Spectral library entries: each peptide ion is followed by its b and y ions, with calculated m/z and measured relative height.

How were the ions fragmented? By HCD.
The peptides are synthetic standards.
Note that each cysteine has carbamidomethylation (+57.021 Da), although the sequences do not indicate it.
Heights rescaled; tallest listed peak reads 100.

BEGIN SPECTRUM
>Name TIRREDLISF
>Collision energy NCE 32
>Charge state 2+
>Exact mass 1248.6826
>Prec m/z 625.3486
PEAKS
879.4570   4 "y7" | 771.4108   3 "b6" | 574.8248   1 "y9^2+" | 542.8091   17 "b9^2+" | 527.3412   3 "b4" | 518.2827   1 "y8^2+"
499.2931   19 "b8^2+" | 442.7511   21 "b7^2+" | 386.2090   100 "b6^2+" | 371.2401   1 "b3" | 328.6956   4 "b5^2+" | 253.1183   32 "y2"
215.1390   2 "b2" | 166.0863   24 "y1"
END SPECTRUM

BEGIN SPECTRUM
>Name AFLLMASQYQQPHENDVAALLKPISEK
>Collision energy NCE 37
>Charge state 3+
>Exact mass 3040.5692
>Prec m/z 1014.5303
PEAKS
1760.9541   8 "y16" | 1663.9014   1 "y15" | 1526.8424   3 "y14" | 1299.1550   2 "y23^2+" | 1283.7570   2 "y12" | 1233.6348   2 "y22^2+"
1198.1162   1 "y21^2+" | 1168.7300   5 "y11" | 1090.5709   2 "y19^2+" | 1069.6616   5 "y10" | 998.6245   6 "y9" | 927.5873   5 "y8"
880.9807   7 "y16^2+" | 814.5033   7 "y7" | 701.4192   20 "y6" | 647.3585   1 "b6" | 576.3214   3 "b5" | 573.3243   97 "y5"
476.2715   5 "y4" | 445.2809   11 "b4" | 363.1874   32 "y3" | 332.1969   77 "b3" | 276.1554   4 "y2" | 219.1128   100 "b2"
147.1128   6 "y1"
END SPECTRUM

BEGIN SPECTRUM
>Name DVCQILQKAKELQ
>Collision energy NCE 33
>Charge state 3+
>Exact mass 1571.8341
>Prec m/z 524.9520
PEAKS
1070.6569   5 "y9" | 957.5728   14 "y8" | 844.4887   9 "y7" | 729.4109   1 "y12^2+" | 716.4301   14 "y6" | 679.8766   100 "y11^2+"
657.3477   2 "b11^2+" | 616.2759   3 "b5" | 599.8613   16 "y10^2+" | 588.3351   15 "y5" | 535.8320   15 "y9^2+" | 517.2980   10 "y4"
503.1919   4 "b4" | 479.2900   13 "y8^2+" | 422.7480   4 "y7^2+" | 389.2031   3 "y3" | 375.1333   9 "b3" | 358.7187   7 "y6^2+"
260.1605   33 "y2" | 215.1026   60 "b2" | 147.0764   84 "y1"
END SPECTRUM

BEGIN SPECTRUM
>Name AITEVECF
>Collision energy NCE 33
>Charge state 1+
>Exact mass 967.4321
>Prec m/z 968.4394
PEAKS
643.3297   11 "b6" | 554.2279   4 "y4" | 514.2871   35 "b5" | 455.1595   13 "y3" | 415.2187   95 "b4" | 326.1169   100 "y2"
286.1761   49 "b3" | 185.1284   52 "b2" | 166.0863   13 "y1"
END SPECTRUM

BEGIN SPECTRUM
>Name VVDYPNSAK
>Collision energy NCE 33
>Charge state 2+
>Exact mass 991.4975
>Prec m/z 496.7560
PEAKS
893.4363   23 "y8" | 794.3679   87 "y7" | 679.3409   47 "y6" | 516.2776   100 "y5" | 419.2249   6 "y4" | 314.1711   13 "b3"
305.1819   17 "y3" | 218.1499   3 "y2" | 199.1441   29 "b2" | 147.1128   5 "y1"
END SPECTRUM

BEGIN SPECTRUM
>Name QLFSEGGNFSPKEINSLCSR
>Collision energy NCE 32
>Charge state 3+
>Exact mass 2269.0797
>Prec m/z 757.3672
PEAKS
1290.6471   20 "y11" | 1203.6150   65 "y10" | 1106.5623   5 "y9" | 1014.9758   84 "y18^2+" | 978.4673   44 "y8" | 941.4416   87 "y17^2+"
897.9256   35 "y16^2+" | 849.4247   33 "y7" | 833.4043   100 "y15^2+" | 804.8936   17 "y14^2+" | 736.3406   41 "y6" | 719.3614   5 "y12^2+"
645.8271   9 "y11^2+" | 622.2977   19 "y5" | 602.3112   42 "y10^2+" | 553.7848   6 "y9^2+" | 422.1816   14 "y3" | 389.2183   19 "b3"
262.1510   6 "y2" | 242.1499   27 "b2" | 175.1190   8 "y1"
END SPECTRUM

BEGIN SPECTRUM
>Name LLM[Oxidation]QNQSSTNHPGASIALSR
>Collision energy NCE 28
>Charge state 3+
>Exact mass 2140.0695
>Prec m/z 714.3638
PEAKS
1310.6812   1 "y13" | 1122.6014   1 "y11" | 1014.5000   4 "y19^2+" | 1008.5585   7 "y10" | 957.9579   89 "y18^2+" | 918.4349   1 "b8"
884.4402   93 "y17^2+" | 871.4996   100 "y9" | 820.4109   93 "y16^2+" | 774.4468   12 "y8" | 763.3895   52 "y15^2+" | 744.3709   7 "b6"
717.4254   3 "y7" | 699.3602   95 "y14^2+" | 655.8442   34 "y13^2+" | 646.3882   8 "y6" | 635.7959   5 "b11^2+" | 616.3123   10 "b5"
612.3282   22 "y12^2+" | 561.8044   8 "y11^2+" | 559.3562   4 "y5" | 504.7829   12 "y10^2+" | 502.2694   8 "b4" | 446.2722   8 "y4"
436.2534   36 "y9^2+" | 374.2108   32 "b3" | 262.1510   4 "y2" | 227.1754   36 "b2" | 175.1190   4 "y1"
END SPECTRUM

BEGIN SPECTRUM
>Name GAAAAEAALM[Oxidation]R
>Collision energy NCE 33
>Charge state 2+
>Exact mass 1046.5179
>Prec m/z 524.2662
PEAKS
919.4666   5 "y9" | 848.4294   23 "y8" | 777.3923   61 "y7" | 706.3552   57 "y6" | 577.3126   55 "y5" | 542.2569   3 "b7"
506.2755   29 "y4" | 471.2198   5 "b6" | 435.2384   16 "y3" | 389.1998   3 "y7^2+" | 353.6812   1 "y6^2+" | 342.1772   14 "b5"
322.1544   10 "y2" | 271.1401   46 "b4" | 200.1030   100 "b3" | 175.1190   9 "y1" | 129.0659   31 "b2"
END SPECTRUM